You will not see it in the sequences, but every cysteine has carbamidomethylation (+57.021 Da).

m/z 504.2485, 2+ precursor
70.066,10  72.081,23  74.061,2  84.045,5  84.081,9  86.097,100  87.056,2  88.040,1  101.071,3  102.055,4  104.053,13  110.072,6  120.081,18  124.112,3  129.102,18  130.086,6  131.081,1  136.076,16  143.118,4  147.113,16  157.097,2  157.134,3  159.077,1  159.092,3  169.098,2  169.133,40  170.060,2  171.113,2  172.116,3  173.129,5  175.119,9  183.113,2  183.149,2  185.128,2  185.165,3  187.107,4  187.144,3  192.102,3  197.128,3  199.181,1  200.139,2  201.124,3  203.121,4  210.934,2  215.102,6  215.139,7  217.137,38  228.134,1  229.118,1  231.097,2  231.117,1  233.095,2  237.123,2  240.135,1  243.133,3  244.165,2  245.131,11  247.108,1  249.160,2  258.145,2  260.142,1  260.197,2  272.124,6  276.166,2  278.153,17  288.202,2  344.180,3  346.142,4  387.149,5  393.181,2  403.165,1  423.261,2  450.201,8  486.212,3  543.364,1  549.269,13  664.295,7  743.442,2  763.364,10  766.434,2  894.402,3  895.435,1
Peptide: IMVDVGDMK (confidence 99%)
Mods: none | Elemental formula: C42H74N10O14S2 | Monoisotopic mass: 1006.4827 Da | Intensity explained: 60% | Measured neutral mass: 1006.482 Da | Residues whose order the peaks leave open: none
Explained peaks: 72.081 -> Imm-V | 84.081 -> Imm-K-NH3 | 86.097 -> Imm-L/I | 88.040 -> Imm-D | 104.053 -> Imm-M | 129.102 -> y1-H2O+ | 130.086 -> y1-NH3+ | 147.113 -> y1+ | 157.097 -> VG internal | 187.107 -> VD-CO internal | 203.121 -> MV-CO internal | 215.102 -> VD internal | 217.137 -> a2+ | 231.117 -> MV internal | 245.131 -> b2+ | 260.142 -> y2-H2O+ | 272.124 -> DVG internal | 278.153 -> y2+ | 346.142 -> MVD internal | 387.149 -> DVGD internal | 393.181 -> y3+ | 403.165 -> VGDM internal | 450.201 -> y4+ | 549.269 -> y5+ | 664.295 -> y6+ | 763.364 -> y7+ | 894.402 -> y8+

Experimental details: Sample conditions: organism: human gut metagenome; material: feces. The protease used was trypsin. What were the spectra measured on? Q Exactive HF.